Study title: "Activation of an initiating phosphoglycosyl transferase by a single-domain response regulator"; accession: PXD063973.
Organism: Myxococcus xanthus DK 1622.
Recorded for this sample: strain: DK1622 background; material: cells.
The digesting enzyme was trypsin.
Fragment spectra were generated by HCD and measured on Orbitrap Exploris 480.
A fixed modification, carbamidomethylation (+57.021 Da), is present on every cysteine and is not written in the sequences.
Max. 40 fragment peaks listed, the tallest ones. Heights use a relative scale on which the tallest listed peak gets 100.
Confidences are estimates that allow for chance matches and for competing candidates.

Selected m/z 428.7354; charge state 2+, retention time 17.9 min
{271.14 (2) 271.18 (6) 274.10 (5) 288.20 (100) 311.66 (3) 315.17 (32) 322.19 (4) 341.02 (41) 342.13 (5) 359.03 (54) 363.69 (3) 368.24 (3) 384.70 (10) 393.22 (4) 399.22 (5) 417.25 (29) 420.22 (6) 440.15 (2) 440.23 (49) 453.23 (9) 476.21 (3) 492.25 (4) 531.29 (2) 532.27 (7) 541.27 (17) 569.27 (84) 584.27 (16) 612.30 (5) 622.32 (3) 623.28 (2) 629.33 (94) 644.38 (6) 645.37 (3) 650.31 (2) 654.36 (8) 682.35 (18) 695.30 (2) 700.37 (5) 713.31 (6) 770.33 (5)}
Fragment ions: 288.20 is y_2, 417.25 is y_3, 532.27 is y_4, 629.33 is y_5, 315.17 is y_5^2+, 393.22 is y_6^2+, 440.23 is b_4, 569.27 is b_5, 682.35 is b_6, 271.18 is y_2-NH3, 612.30 is y_5-NH3, 384.70 is y_6-NH3^2+, 541.27 is a_5, 654.36 is a_6, 420.22 is parent-NH3^2+, 342.13 is internal-PDE
ID: ARPDEIR
Conf.: near certain, 99%
Modified residues: none
Formula: C35H61N13O12
Share of listed intensity explained: 71%
Source protein: Acetyl-coenzyme A synthetase (acsA, Q1D984)
Location: 604-610
Precursor neutral mass: 855.456 Da